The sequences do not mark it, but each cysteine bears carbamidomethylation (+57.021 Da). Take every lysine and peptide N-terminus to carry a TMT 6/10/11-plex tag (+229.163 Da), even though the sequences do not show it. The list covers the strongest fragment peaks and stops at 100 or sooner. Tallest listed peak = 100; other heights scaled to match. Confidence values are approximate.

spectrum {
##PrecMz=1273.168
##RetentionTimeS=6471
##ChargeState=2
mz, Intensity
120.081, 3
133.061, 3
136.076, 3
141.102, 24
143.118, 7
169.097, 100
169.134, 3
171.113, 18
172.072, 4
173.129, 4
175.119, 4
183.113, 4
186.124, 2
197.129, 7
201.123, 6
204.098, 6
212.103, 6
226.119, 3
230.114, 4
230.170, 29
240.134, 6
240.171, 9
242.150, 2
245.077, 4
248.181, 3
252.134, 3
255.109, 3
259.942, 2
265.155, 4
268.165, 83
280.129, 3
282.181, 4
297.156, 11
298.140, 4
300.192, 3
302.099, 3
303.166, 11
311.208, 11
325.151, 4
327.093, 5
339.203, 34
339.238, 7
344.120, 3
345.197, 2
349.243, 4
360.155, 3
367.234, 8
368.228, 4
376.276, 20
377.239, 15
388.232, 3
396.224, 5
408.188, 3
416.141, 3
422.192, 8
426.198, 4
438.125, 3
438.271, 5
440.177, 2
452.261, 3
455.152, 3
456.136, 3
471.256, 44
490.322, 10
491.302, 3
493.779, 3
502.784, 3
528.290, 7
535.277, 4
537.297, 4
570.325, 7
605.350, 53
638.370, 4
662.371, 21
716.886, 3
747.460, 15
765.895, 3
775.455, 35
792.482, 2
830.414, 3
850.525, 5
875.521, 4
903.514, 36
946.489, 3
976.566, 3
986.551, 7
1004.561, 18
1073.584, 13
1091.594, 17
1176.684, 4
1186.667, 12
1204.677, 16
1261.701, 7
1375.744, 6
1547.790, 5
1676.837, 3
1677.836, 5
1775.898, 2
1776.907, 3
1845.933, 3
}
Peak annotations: 133.061 (y2+), 204.098 (y3+), 303.166 (y4+), 471.256 (y6+), 570.325 (y7+), 377.239 (b1+), 490.322 (b2+), 605.350 (b3+), 662.371 (b4+), 775.455 (b5+), 903.514 (b6+), 1004.561 (b7+), 1091.594 (b8+), 1204.677 (b9+), 1261.701 (b10+), 1375.744 (b11+), 1547.790 (b13+), 1676.837 (b14+), 1775.898 (b15+), 986.551 (b7-H2O+), 1073.584 (b8-H2O+), 1186.667 (b9-H2O+), 349.243 (a1+), 747.460 (a5+), 875.521 (a6+), 976.566 (a7+), 1176.684 (a9+), 242.150 (int AVA), 268.165 (int VPA), 282.181 (int VSI-H2O), 300.192 (int VSI), 302.099 (int GDE), 339.203 (int PAVA), 344.120 (int GNGD), 367.234 (int VPAV), 396.224 (int PAVAG), 416.141 (int NGDE), 120.081 (imm F), 230.170 (tag ion), 1677.836 (b14+ isotope), 1776.907 (b15+ isotope)
Putative peptide: FLDGIQTSLGNGDEVSIVPAVAGG
Certainty: 0.99
Other possibilities: none in contention
Modifications: only the fixed ones; Elemental formula: C109[13C]4H182N27[15N]O38; Source protein: Uncharacterized protein (Synpcc7942_1781, Q31MA8); Protein positions: 68-91; Species: Synechococcus elongatus; Neutral mass: 2544.321 Da; Residues whose order the peaks leave open: G12-D13, S16-I17, P19-A20

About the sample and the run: Organism: Synechococcus elongatus PCC 7942 = FACHB-805. The sample: strain: PCC 7942. Digestion was done with trypsin. Acquisition was done on Q Exactive HF.